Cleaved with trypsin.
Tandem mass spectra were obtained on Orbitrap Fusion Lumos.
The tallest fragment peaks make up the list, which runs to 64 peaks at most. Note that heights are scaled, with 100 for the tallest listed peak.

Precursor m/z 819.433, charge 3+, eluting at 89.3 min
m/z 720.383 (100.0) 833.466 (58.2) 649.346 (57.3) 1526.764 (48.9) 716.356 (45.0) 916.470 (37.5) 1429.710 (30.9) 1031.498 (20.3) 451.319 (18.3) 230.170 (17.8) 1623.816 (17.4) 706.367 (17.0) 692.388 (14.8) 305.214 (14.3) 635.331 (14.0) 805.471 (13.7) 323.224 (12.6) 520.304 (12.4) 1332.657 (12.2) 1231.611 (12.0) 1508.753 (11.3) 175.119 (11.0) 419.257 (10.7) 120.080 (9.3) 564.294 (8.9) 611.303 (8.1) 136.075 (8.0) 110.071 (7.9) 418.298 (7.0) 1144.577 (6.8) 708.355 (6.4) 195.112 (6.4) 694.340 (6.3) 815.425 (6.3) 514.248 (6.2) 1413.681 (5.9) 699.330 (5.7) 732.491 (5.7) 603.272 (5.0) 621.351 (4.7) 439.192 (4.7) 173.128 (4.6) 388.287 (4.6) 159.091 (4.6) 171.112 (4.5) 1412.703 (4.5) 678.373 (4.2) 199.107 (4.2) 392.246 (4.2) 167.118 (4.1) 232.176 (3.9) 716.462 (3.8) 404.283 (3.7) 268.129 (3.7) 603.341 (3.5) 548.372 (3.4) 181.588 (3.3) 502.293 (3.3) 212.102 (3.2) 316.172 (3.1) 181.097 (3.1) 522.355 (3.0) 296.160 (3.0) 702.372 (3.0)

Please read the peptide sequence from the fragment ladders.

The neutral mass calculated from the precursor m/z 819.433 and charge 3+ is 2455.277 Da.

The y-ion series, read from the C-terminus, with a start of 19.018 (water plus a proton):
y ion 716.356: +697.338 = residues left unassigned
y ion 815.425: +99.069 = V
y ion 916.470: +101.045 = T
y ion 1031.498: +115.028 = D
y ion 1144.577: +113.079 = L/I
y ion 1231.611: +87.034 = S
y ion 1332.657: +101.046 = T
y ion 1429.710: +97.053 = P
y ion 1526.764: +97.054 = P
y ion 1623.816: +97.052 = P
Spacing between the final y ion and MH+: 832.47 = residues left unassigned

b fragments, read from the N-terminus, starting with one proton (1.007):
b1 419.257: +418.250 = N with the terminal +304.21
b2 520.304: +101.047 = T
b3 649.346: +129.042 = E
b4 720.383: +71.037 = A
b5 833.466: +113.083 = L/I

These steps get as far as [TMTpro]-NTEALPPPTSLDTV[697.338], leaving the gaps open. Each L may be isoleucine.

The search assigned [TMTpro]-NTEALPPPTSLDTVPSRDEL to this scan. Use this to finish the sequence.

- PSRDEL: calculated 697.340, observed 697.338
Calculated mass 2455.277 Da; observed 2455.277 Da.

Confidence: 99%
Peak identities: 167.118 -> PP-CO internal; 171.112 -> PT-CO internal; 181.097 -> PT-H2O internal; 195.112 -> PP internal; 199.107 -> PT internal; 296.160 -> PPT internal; 305.214 -> intact tag; 419.257 -> b1; 502.293 -> b2-H2O; 514.248 -> PTSLD internal; 520.304 -> b2; 611.303 -> PPTSLD internal; 621.351 -> a3; 649.346 -> b3; 692.388 -> a4; 699.330 -> y6-NH3; 702.372 -> b4-H2O; 716.356 -> y6; 720.383 -> b4; 805.471 -> a5; 815.425 -> y7; 833.466 -> b5; 916.470 -> y8; 1031.498 -> y9; 1144.577 -> y10; 1231.611 -> y11; 1332.657 -> y12; 1429.710 -> y13; 1508.753 -> y14-H2O; 1526.764 -> y14; 1623.816 -> y15